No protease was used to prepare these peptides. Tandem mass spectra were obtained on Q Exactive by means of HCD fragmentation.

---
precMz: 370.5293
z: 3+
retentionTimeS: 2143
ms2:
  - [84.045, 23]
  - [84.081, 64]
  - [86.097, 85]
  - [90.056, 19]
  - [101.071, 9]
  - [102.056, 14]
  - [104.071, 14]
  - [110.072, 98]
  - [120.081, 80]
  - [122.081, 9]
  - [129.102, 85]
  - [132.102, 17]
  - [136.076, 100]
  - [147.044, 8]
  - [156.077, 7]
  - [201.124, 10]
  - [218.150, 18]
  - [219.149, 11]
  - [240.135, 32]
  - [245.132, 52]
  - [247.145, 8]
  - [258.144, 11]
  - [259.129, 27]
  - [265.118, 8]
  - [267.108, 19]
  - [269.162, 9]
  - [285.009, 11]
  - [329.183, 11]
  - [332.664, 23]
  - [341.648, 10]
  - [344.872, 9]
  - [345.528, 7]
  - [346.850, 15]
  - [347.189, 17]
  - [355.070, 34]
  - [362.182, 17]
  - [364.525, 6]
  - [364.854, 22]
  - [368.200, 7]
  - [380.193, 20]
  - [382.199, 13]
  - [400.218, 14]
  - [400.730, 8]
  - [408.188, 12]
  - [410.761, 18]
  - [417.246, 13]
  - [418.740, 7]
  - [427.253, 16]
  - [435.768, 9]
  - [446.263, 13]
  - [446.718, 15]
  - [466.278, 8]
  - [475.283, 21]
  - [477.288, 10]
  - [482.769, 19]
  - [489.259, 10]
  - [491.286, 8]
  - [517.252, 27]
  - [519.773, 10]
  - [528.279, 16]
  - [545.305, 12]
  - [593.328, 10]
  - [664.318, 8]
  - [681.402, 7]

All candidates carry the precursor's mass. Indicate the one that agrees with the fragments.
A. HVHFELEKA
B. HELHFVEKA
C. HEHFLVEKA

B; HELHFVEKA. A count of matched b and y ions gives 5 for A, 13 for B and 9 for C.

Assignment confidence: high, 99%
Assignments: 90.06 y1; 218.15 y2; 347.19 y3; 446.26 y4; 593.33 y5; 267.11 b2; 380.19 b3; 517.25 b4; 259.13 b4^2; 664.32 b5; 332.66 b5^2; 382.20 b6^2; 446.72 b7^2; 201.12 y2-17; 329.18 y3-18; 362.18 b3-18; 489.26 a4; 364.53 p-18^3; 364.85 p-17^3; 219.15 int. FV-28; 240.14 int. EK-18; 247.15 int. FV; 258.14 int. EK; 84.05 imm(E-18); 84.08 imm(K-17); 86.10 imm(L/I); 102.06 imm(E); 110.07 imm(H); 120.08 imm(F)